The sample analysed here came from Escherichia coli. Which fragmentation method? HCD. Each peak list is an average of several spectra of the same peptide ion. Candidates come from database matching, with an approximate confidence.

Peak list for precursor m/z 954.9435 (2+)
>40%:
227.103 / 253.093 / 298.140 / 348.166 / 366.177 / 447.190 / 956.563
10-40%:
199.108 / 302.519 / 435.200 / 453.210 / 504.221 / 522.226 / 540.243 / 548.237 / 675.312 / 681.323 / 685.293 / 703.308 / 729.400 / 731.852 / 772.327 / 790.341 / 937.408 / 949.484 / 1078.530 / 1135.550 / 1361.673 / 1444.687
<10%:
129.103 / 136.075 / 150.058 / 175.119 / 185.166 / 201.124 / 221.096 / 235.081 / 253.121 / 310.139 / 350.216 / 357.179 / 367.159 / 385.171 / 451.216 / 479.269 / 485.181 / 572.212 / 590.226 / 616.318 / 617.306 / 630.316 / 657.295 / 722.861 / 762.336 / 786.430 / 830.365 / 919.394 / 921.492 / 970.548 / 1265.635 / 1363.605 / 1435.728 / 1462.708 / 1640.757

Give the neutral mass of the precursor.
1907.872 Da, which is the difference m/z − 1.00728 multiplied by 2.

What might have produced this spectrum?
VLHEHLGYEGPETPEAM 99%

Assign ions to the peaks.
y1 +M 150.058; y2 +A 221.096; y4 +PE 447.190; y5 +T 548.237; b3 +VLH 350.216; b4 +E 479.269; b5 +H 616.318; b6 +L 729.400; b7 +G 786.430; b8 +Y 949.484; b9 +E 1078.530; b10 +G 1135.550; b12 +PE 1361.673; b12(2+) 681.323; b13 +T 1462.708; b13(2+) 731.852; b13-18 1444.687; b13-18(2+) 722.861; a2 185.166; a8 921.492; int(PEA) 298.140; int(GPET) 385.171; imm Y 136.075

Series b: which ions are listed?
b3, b4, b5, b6, b7, b8, b9, b10, b12 and b13.